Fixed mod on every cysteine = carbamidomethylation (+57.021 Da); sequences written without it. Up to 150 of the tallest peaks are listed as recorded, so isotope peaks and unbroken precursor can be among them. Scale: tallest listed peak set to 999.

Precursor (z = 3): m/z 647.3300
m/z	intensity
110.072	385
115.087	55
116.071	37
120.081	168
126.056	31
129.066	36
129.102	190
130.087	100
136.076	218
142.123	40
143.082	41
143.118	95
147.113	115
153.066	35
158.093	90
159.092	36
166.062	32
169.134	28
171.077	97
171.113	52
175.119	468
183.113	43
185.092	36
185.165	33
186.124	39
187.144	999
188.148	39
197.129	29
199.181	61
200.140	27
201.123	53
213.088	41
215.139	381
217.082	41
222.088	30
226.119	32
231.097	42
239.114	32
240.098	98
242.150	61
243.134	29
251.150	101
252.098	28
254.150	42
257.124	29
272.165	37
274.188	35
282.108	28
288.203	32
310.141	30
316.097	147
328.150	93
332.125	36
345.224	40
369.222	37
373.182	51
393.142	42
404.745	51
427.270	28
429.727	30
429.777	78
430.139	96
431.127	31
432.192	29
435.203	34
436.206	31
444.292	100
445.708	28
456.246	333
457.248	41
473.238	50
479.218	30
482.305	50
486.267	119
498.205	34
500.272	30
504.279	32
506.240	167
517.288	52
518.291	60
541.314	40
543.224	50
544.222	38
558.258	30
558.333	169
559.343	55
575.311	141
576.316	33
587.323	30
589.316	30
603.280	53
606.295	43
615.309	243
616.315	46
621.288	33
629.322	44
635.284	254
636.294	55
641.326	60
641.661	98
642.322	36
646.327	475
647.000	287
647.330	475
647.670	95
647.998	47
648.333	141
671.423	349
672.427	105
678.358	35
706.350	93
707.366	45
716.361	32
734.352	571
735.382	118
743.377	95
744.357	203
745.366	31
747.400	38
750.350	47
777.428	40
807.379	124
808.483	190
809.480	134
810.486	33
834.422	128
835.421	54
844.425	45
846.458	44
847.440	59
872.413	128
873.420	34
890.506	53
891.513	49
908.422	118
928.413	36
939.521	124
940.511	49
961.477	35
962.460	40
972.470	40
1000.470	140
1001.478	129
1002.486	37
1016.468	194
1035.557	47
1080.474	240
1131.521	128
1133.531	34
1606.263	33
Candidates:
1. RSELEEQQMHLNVGLR at M+1 - 90%
Mods: none
Formula: C80H135N27O27S
Share of listed intensity explained: 33%
Precursor neutral mass: 1938.968 Da (M+1 peak)
Fragment ions:
175.12,y1
288.20,y2
345.22,y3
444.29,y4
558.33,y5
671.42,y6
808.48,y7
404.75,y7++
939.52,y8
373.18,b3
486.27,b4
615.31,b5
744.36,b6
872.41,b7
1000.47,b8
1131.52,b9
158.09,y1-NH3
427.27,y4-NH3
541.31,y5-NH3
716.36,a6
972.47,a8
641.33,precursor-NH3+++
647.00,precursor+++
110.07,imm H
616.32,b5 isotope
641.66,precursor-NH3+++ isotope
647.33,precursor+++ isotope
647.67,precursor+++ 2nd isotope
648.00,precursor+++ 3rd isotope
672.43,y6 isotope
745.37,b6 isotope
809.48,y7 isotope
810.49,y7 2nd isotope
873.42,b7 isotope
1001.48,b8 isotope
1002.49,b8 2nd isotope

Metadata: Sample source (organism): Homo sapiens. Digestion of the proteins employed trypsin. For these spectra the fragmentation method was HCD.